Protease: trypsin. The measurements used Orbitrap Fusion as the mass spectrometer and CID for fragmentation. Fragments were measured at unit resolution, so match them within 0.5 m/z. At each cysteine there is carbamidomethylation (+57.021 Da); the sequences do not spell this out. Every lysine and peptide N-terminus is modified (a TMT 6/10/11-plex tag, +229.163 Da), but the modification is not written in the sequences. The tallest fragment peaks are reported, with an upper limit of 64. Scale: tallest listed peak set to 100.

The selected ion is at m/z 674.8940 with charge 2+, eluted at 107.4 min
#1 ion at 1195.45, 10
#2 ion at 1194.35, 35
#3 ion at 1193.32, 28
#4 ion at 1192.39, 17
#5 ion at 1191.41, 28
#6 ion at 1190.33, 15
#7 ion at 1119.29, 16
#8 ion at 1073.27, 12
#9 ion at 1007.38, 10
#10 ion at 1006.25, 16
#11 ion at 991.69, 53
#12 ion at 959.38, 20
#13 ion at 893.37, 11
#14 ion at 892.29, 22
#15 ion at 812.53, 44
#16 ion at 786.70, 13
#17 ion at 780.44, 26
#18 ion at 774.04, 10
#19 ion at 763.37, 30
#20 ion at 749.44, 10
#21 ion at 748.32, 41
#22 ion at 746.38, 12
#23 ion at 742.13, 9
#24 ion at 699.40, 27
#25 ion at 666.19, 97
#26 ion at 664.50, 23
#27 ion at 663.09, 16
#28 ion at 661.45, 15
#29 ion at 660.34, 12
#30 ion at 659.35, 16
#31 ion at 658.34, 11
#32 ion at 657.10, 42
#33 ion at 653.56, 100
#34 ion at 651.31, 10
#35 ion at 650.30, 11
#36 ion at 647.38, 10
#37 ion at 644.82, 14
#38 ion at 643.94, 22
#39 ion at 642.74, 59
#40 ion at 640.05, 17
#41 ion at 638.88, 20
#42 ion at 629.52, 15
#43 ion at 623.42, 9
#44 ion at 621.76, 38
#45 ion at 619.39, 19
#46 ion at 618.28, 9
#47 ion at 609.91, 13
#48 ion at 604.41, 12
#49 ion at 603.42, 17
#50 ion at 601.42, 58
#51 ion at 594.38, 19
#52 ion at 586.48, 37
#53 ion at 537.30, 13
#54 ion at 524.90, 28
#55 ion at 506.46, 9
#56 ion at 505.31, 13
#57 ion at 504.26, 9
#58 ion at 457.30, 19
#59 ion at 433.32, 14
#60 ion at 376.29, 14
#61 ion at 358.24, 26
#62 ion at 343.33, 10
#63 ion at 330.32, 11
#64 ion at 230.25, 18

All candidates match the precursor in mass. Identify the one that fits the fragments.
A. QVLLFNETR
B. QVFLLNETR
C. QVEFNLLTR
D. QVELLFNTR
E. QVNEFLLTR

QVELLFNTR, labeled D. Ion types: b and y; matched: 6 for A, 6 for B, 7 for C, 12 for D and 5 for E.

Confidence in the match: near certain, 99%
Labelled peaks: a1 330.32 | b1 358.24 | b2 457.30 | y4 537.30 | b3 586.48 | y5 650.30 | parent-H2O++ 666.19 | b4 699.40 | y6-NH3 746.38 | y6 763.37 | b5 812.53 | b6 959.38 | y8 991.69